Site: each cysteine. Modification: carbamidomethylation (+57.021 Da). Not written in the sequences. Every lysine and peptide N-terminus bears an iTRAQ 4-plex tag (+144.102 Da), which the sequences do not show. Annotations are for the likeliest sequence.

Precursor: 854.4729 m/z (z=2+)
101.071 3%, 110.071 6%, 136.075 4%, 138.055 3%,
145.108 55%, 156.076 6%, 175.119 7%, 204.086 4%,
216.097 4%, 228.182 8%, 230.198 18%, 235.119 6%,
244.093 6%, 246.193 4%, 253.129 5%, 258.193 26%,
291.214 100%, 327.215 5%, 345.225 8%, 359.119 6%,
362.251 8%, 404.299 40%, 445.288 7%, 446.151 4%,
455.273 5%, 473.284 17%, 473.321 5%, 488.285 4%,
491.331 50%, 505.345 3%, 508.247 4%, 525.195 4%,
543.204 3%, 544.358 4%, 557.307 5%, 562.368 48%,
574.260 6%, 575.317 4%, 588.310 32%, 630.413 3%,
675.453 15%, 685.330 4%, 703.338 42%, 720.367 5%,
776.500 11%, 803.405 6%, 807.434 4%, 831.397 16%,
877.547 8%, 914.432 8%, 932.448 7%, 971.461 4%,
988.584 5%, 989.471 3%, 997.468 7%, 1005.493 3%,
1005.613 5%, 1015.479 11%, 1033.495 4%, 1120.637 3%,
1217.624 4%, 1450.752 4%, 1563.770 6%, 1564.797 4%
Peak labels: imm Q (101.071); cleaved tag (145.108); internal SQ (216.097); a1 (230.198); internal QD (244.093); b1 (258.193); y1 (291.214); b2-H2O (327.215); b2 (345.225); internal QDD (359.119); y2 (404.299); a3 (445.288); internal SQDD (446.151); b3-H2O (455.273); b3 (473.284); y3-H2O (473.321); y3 (491.331); y4-H2O (544.358); y4 (562.368); b4 (588.310); y5 (675.453); b5-H2O (685.330); b5 (703.338); y6 (776.500); a6 (803.405); b6 (831.397); y7 (877.547); b7-H2O (914.432); b7 (932.448); y8-NH3 (988.584); a8 (1005.493); y8 (1005.613); b8-H2O (1015.479); b8 (1033.495); y9 (1120.637); b10 (1217.624); y12 (1450.752)
Peptide call: LSQDDQTTIASLK
Est. probability: 99%
Mods: only the fixed ones | Precursor neutral mass: 1706.931 Da | Residues whose order the peaks leave open: none

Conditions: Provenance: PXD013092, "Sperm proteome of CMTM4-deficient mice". Derived from Mus musculus. Recorded for this sample: material: sperm; itraq mix: Cmtm4 knockout and wild type. Proteolysis was carried out with trypsin. Which instrument? Q Exactive.